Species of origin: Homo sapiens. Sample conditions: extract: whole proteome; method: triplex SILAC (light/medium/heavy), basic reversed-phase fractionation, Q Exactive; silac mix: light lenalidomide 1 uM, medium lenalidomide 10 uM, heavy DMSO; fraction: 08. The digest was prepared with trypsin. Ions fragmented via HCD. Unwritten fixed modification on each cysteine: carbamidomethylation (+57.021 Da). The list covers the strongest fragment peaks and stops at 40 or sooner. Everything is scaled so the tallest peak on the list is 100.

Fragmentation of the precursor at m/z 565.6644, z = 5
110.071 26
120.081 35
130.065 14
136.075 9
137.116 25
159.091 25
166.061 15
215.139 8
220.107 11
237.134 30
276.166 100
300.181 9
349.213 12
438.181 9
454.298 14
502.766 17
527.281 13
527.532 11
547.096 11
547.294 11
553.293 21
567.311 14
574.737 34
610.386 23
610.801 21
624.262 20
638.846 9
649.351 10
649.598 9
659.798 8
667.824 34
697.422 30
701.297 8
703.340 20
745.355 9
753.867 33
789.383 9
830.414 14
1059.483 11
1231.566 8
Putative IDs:
* WSPHHNCTQVATANDTTLRGWDTR, high, 90%
Intensity explained: 54%; Observed mass: 2823.286 Da
Peak labels:
110.071 → immonium H
159.091 → immonium W
215.139 → internal TL
276.166 → y2
502.766 → y8(2+)
553.293 → y9(2+)
574.737 → b9(2+)
610.801 → y10(2+)
624.262 → b10(2+)
659.798 → b11(2+)
667.824 → y11(2+)
701.297 → b12-H2O(2+)
703.340 → y12(2+)
745.355 → y13-NH3(2+)
753.867 → y13(2+)
789.383 → y14(2+)
830.414 → y15-NH3(2+)